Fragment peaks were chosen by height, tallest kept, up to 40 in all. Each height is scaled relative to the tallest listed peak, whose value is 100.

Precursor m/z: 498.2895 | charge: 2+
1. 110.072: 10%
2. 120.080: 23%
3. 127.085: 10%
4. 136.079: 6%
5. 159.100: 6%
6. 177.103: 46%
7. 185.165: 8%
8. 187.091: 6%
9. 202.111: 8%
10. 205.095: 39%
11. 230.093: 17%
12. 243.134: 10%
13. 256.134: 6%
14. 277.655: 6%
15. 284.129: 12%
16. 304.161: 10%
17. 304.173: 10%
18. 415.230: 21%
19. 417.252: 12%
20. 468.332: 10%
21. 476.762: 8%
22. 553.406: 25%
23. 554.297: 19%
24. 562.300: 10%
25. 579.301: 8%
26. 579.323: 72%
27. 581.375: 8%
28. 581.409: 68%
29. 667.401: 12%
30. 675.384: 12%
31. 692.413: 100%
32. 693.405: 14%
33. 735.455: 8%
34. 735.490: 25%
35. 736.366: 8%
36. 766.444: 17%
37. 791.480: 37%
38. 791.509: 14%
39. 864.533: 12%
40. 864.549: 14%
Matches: {"GFVLQYLR": "90%"}
Mods: none
Precursor mass error: +4.5 ppm
Explained intensity: 50%
Backbone bonds with an ion: 3 of 7
Observed mass: 994.564 Da
Explained peaks: 120.080 imm F | 136.079 imm Y | 177.103 a2+ | 187.091 b2-H2O+ | 205.095 b2+ | 304.161 b3+ | 417.252 b4+ | 562.300 y4-NH3+ | 579.323 y4+ | 675.384 y5-NH3+ | 692.413 y5+ | 693.405 y5+ iso1 | 791.480 y6+

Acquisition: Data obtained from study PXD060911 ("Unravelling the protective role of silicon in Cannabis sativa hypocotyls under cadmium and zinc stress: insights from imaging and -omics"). Taxon: Cannabis sativa. Experimental condition: material: hypocotyl; treatment: control. Protease: trypsin. Recorded with CID fragmentation (instrument: TripleTOF 6600).